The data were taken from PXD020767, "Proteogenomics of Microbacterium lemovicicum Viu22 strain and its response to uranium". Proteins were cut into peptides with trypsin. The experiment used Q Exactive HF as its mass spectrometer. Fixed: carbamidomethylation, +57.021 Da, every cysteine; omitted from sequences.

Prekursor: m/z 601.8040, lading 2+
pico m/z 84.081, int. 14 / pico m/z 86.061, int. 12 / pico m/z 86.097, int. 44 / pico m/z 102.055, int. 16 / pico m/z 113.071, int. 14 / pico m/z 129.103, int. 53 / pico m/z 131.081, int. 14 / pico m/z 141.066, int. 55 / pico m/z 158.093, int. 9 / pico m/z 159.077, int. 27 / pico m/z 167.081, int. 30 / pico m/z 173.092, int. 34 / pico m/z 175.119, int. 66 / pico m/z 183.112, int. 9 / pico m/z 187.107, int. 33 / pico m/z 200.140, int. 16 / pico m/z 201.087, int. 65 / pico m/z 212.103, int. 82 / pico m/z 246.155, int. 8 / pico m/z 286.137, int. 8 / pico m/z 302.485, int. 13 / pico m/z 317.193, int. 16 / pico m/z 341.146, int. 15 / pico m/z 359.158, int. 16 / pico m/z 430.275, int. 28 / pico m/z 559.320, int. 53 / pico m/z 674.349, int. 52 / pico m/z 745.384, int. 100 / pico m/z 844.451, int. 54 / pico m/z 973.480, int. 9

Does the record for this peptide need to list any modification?
None to report.

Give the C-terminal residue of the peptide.
R, arginine.

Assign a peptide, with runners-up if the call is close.
GTAEVADELAAR, 0.99

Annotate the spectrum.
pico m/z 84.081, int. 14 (?) / pico m/z 86.061, int. 12 (?) / pico m/z 86.097, int. 44 (imm(L/I)) / pico m/z 102.055, int. 16 (imm(E)) / pico m/z 113.071, int. 14 (?) / pico m/z 129.103, int. 53 (?) / pico m/z 131.081, int. 14 (a2+) / pico m/z 141.066, int. 55 (b2-H2O+) / pico m/z 158.093, int. 9 (y1-NH3+) / pico m/z 159.077, int. 27 (b2+) / pico m/z 167.081, int. 30 (?) / pico m/z 173.092, int. 34 (int. TA) / pico m/z 175.119, int. 66 (y1+) / pico m/z 183.112, int. 9 (?) / pico m/z 187.107, int. 33 (?) / pico m/z 200.140, int. 16 (?) / pico m/z 201.087, int. 65 (int. AE) / pico m/z 212.103, int. 82 (b3-H2O+) / pico m/z 246.155, int. 8 (y2+) / pico m/z 286.137, int. 8 (int. VAD) / pico m/z 302.485, int. 13 (?) / pico m/z 317.193, int. 16 (y3+) / pico m/z 341.146, int. 15 (b4-H2O+) / pico m/z 359.158, int. 16 (b4+) / pico m/z 430.275, int. 28 (y4+) / pico m/z 559.320, int. 53 (y5+) / pico m/z 674.349, int. 52 (y6+) / pico m/z 745.384, int. 100 (y7+) / pico m/z 844.451, int. 54 (y8+) / pico m/z 973.480, int. 9 (?)